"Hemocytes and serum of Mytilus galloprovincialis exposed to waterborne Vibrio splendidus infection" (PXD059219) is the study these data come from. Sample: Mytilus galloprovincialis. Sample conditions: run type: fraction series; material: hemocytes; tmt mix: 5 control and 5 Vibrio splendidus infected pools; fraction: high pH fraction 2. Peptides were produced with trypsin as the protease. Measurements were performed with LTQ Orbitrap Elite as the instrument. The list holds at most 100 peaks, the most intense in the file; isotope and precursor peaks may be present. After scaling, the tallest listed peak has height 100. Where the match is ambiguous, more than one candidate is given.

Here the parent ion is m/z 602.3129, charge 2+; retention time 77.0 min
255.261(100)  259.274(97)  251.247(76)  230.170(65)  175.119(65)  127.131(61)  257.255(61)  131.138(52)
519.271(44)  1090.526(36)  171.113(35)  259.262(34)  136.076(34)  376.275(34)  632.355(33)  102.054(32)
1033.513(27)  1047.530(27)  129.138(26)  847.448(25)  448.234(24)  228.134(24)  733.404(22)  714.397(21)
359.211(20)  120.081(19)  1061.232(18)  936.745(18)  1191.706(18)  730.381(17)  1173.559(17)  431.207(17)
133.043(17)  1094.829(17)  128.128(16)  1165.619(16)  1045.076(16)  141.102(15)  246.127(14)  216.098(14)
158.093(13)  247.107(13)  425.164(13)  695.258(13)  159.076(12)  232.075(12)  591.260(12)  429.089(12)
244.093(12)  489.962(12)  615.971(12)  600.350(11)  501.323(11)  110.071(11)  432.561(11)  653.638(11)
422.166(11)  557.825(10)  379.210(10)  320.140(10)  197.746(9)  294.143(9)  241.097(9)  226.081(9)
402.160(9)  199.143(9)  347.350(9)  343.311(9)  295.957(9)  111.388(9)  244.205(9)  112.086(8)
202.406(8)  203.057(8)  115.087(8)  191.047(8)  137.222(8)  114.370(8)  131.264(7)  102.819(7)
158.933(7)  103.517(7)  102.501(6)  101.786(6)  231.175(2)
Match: IGGENTLAC(cam)LR
Match confidence: very strong, 99%
Next best: nothing close
Mods: carbamidomethylation on C9 | Calculated monoisotopic mass: 1202.6078 Da | Intensity explained: 26% | From protein: Succinate dehydrogenase [ubiquinone] iron-sulfur subunit, mitochondrial (MGAL_10B013957, A0A8B6BH70) | Residues: 103-113 | Observed mass: 1202.611 Da | Peptide ends: one end was not made by the enzyme | Order taken from the database: C9-L10
Assignments: 175.12 is y(1) | 519.27 is y(4) | 1090.53 is y(10) | 171.11 is b(2) | 632.36 is y(5) | 102.05 is E immonium | 1033.51 is y(9) | 847.45 is y(7) | 448.23 is y(3) | 228.13 is b(3) | 733.40 is y(6) | 431.21 is y(3)-17 | 133.04 is C(cam) immonium | 158.09 is y(1)-17 | 244.09 is int. GGE | 226.08 is int. GGE-18 | 402.16 is int. GENT | 112.09 is R-17 immonium